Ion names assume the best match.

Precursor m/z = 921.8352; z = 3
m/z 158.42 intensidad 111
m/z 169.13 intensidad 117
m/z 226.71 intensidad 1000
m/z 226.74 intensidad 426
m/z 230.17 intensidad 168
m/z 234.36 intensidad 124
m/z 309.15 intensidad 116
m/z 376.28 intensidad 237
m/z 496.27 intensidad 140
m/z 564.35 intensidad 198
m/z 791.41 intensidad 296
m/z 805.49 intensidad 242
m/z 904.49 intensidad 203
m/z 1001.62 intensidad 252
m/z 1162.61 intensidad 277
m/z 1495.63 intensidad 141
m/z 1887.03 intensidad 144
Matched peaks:
376.28	y1 +K[TMT6plex]
564.35	y3 +TS
805.49	y6 +GAL
1001.62	y8 +PV
791.41	b5
904.49	b6 +L
1162.61	b9 +SGN
230.17	whole tag
Match: [TMT6plex]-LMTSELSGNVIDIC[Carbamidomethyl]PVGALTSK[TMT6plex] (confidence 90%)
Formula: C114[13C]8H209N27[15N]2O38S2 | Calculated monoisotopic mass: 2762.4964 Da | Mass error: -4.6 ppm | Observed mass: 2762.484 Da | Stretches of unproven order: L1-E5, S7-N9, V10-C14, P15-V16, G17-L19, T20-S21

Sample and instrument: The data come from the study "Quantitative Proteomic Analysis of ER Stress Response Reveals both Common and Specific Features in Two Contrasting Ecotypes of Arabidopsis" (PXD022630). The sample was taken from Arabidopsis thaliana. Recorded for this sample: material: whole seedlings. Digest: trypsin. Run on Q Exactive, fragmented with HCD.